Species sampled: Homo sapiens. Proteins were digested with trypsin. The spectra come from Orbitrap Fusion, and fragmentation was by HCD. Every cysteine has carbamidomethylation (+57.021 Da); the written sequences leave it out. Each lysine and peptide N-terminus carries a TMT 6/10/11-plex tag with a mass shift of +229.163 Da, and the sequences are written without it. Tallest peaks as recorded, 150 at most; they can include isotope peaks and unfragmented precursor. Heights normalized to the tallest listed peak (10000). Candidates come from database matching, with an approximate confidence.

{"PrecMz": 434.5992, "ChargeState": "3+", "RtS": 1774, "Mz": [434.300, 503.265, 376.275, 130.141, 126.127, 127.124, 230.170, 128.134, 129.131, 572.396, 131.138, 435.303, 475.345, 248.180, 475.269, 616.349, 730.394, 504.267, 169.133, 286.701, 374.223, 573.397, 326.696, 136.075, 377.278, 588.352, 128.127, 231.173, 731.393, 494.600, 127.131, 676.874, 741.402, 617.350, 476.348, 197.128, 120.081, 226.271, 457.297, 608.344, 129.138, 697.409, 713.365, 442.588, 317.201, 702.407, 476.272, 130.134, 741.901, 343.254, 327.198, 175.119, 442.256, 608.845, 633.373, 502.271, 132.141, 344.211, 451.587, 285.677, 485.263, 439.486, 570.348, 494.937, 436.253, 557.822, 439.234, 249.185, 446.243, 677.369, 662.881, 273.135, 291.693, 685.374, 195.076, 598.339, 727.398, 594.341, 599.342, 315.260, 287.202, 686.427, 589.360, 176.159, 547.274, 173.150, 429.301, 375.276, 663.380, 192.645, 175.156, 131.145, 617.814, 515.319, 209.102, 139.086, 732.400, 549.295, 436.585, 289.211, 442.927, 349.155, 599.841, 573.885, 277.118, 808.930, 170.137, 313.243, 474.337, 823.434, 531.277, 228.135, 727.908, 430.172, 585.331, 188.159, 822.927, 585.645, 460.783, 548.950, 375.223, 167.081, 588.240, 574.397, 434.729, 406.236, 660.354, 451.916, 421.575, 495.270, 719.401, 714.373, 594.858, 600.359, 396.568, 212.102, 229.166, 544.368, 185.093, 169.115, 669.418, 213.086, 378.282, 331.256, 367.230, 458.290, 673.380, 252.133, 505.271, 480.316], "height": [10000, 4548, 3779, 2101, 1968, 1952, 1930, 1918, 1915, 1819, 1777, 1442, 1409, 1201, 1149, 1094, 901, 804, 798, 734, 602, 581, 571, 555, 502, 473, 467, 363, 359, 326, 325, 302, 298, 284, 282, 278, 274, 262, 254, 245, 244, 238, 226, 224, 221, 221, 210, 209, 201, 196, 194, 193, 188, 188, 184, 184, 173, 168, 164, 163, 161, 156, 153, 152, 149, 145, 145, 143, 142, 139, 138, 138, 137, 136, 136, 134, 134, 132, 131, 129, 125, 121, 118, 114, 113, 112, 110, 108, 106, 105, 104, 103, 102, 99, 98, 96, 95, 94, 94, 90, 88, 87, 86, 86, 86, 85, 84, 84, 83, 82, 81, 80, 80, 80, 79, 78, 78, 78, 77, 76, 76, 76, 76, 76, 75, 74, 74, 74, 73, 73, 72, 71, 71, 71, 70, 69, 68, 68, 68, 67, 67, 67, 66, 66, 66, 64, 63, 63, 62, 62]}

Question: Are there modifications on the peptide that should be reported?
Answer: No reportable modification.

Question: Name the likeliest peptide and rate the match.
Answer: SGEINPVK - 99%

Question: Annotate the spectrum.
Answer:
b_3: 503.265
y_1: 376.275
reporter ion: 130.141
reporter ion: 126.127
reporter ion: 127.124
cleaved tag: 230.170
reporter ion: 128.134
reporter ion: 129.131
y_3: 572.396
reporter ion: 131.138
y_2: 475.345
a_3: 475.269
b_4: 616.349
b_5: 730.394
b_3 iso1: 504.267
internal PV-CO: 169.133
y_3++: 286.701
b_2: 374.223
y_3 iso1: 573.397
y_1 iso1: 377.278
a_4: 588.352
reporter ion: 128.127
cleaved tag iso1: 231.173
b_5 iso1: 731.393
reporter ion: 127.131
b_4 iso1: 617.350
y_2 iso1: 476.348
internal PV: 197.128
reporter ion: 129.138
b_5-NH3: 713.365
b_1: 317.201
a_3 iso1: 476.272
reporter ion: 130.134
reporter ion iso1: 132.141
b_4-H2O: 598.339
y_3++ iso1: 287.202
a_4 iso1: 589.360
reporter ion: 131.145
b_5 iso2: 732.400
internal PV-CO iso1: 170.137
internal IN: 228.135
b_2 iso1: 375.223
y_3 iso2: 574.397
b_5-NH3 iso1: 714.373
internal NP: 212.102
y_4-NH3: 669.418
y_1 iso2: 378.282
b_3 iso2: 505.271

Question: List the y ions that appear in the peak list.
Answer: y1, y2 and y3.

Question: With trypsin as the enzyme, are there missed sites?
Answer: The peptide contains none.